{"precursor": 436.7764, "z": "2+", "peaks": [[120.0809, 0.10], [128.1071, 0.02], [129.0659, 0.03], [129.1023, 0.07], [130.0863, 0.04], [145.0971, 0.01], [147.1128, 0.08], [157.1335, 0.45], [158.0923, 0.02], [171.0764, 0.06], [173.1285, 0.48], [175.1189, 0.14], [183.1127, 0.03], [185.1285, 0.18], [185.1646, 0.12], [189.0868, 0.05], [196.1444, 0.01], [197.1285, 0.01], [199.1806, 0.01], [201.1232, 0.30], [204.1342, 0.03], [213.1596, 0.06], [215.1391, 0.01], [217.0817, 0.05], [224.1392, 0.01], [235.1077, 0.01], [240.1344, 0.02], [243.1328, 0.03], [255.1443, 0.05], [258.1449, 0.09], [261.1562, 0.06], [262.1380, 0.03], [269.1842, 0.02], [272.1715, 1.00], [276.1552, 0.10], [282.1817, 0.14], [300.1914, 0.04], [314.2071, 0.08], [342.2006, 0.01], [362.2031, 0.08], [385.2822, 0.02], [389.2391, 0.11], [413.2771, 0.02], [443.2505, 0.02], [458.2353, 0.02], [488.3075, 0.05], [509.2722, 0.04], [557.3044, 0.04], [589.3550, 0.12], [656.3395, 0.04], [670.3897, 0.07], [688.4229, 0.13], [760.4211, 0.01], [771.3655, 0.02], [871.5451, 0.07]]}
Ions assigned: y1 +K at 147.1128; y2 +E at 276.1552; y3 +I at 389.2391; y4 +V at 488.3075; y5 +T at 589.3550; y6 +V at 688.4229; b2 +AL at 185.1285; y1-H2O at 129.1023; y1-NH3 at 130.0863; y2-H2O at 258.1449; a2 at 157.1335; int. VTV-H2O at 282.1817; int. VTV at 300.1914; int. LVT at 314.2071; int. VIE at 342.2006; int. LVTV at 413.2771; int. TVIE at 443.2505
Leading candidate: ALVTVIEK
Probability: 0.99
Could also be: none in contention
Chemical formula: C40H73N9O12 | Theoretical neutral mass: 871.5379 Da | Precursor mass error: +0.4 ppm | Residues the ladder does not order: A1-L2

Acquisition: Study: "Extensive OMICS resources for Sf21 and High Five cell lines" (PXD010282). The study's record names Spodoptera frugiperda and Trichoplusia ni. Experimental condition: strain: Sf21; material: cells; extract: tryptic peptides, high pH reversed-phase prefractionated; method: MaxQuant Andromeda peak list, HCD FTMS. Peptides were generated by digestion with trypsin. Note that fragments of known charge are reported as if singly charged.